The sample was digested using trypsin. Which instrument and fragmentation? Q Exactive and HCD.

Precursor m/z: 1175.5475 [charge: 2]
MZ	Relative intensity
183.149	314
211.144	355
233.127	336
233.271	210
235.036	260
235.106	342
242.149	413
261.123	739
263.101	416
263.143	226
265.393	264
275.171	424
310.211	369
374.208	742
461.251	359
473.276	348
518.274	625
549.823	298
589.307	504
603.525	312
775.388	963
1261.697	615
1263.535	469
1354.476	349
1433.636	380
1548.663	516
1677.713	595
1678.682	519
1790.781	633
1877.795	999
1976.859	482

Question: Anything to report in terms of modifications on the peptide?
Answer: No, nothing to report.

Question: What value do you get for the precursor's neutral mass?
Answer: The value is 2349.080 Da, the product of (m/z − 1.00728) and 2.

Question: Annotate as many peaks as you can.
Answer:
- 275.171: y2 +QK
- 461.251: y3 +W
- 518.274: y4 +G
- 589.307: y5 +A
- 775.388: y6 +W
- 1263.535: y10
- 1433.636: y12 +GL
- 1548.663: y13 +D
- 1677.713: y14 +E
- 1790.781: y15 +I
- 1877.795: y16 +S
- 1976.859: y17 +V
- 261.123: b2 +YP
- 374.208: b3 +I
- 473.276: b4 +V
- 233.127: a2
- 183.149: int PI-CO
- 211.144: int PI
- 310.211: int PIV

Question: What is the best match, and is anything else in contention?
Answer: YPIVSIEDGLDEEDWAGWQK
Probability: 99%

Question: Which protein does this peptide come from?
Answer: Enolase (eno, E6MHG6, Pseudoramibacter alactolyticus), residues 289 to 308.

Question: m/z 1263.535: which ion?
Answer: m/z 1263.535 is identified as y10, representing the last 10 residues (DEEDWAGWQK), charge 1+.

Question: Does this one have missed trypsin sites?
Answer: Missed sites: 0.